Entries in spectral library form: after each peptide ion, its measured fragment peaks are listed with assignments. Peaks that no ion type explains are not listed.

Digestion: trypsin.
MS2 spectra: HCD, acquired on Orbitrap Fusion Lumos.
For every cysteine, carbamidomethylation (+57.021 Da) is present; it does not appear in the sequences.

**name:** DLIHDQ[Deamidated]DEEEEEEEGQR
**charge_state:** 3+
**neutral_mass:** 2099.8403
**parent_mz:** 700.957
	175.1194,49 = y1
	201.1238,46 = a2
	217.0825,13 = int. DQ[Deamidated]-CO
	229.1187,17 = b2
	231.0981,25 = int. EE-CO
	240.1349,16 = b4^2
	241.0825,79 = int. EE-H2O
	245.0773,14 = int. DQ[Deamidated]
	251.1510,16 = int. IH
	253.0938,18 = int. HD
	259.0930,52 = int. EE
	303.1789,12 = y2
	343.1753,13 = y3-NH3
	360.1998,89 = y3
	471.2317,16 = y4-H2O
	479.2631,26 = b4
	489.2429,74 = y4
	497.1640,29 = int. HDQ[Deamidated]D
	594.2902,23 = b5
	600.2744,19 = y5-H2O
	618.2863,95 = y5
	723.3326,30 = b6
	729.3182,25 = y6-H2O
	747.3287,100 = y6
	838.3594,66 = b7
	858.3598,23 = y7-H2O
	876.3722,72 = y7
	939.4062,12 = a8
	967.4027,81 = b8
	987.4048,17 = y8-H2O
	1005.4141,33 = y8
	1096.4456,68 = b9
	1225.4879,38 = b10
	1354.5317,13 = b11
//
Conf.: almost certain, 99%